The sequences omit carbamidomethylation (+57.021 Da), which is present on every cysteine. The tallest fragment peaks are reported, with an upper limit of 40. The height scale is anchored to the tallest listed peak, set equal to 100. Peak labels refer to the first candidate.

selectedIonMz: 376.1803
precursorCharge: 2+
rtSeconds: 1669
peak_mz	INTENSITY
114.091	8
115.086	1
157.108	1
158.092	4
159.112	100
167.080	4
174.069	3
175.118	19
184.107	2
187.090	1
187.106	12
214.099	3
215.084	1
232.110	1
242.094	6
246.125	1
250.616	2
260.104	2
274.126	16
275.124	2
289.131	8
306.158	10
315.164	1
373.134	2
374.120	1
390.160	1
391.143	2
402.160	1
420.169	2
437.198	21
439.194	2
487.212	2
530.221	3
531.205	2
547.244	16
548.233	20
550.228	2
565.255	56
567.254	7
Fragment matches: 175.118: y1; 306.158: y2; 437.198: y3; 565.255: y4; 187.106: b2; 315.164: b3; 157.108: y1-H2O; 158.092: y1-NH3; 289.131: y2-NH3; 420.169: y3-NH3; 547.244: y4-H2O; 548.233: y4-NH3; 159.112: a2; 232.110: internal QM-CO; 260.104: internal QM; 391.143: internal QMM
Peptide candidates:
  SVQMMR (90%)
Mods: none
Calculated mass: 750.3517 Da
Error: -7.5 ppm
Share of listed intensity explained: 79%
Measured neutral mass: 750.346 Da
Residues whose order the peaks leave open: S1-V2

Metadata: Species: Homo sapiens. The experiment used HCD for fragmentation.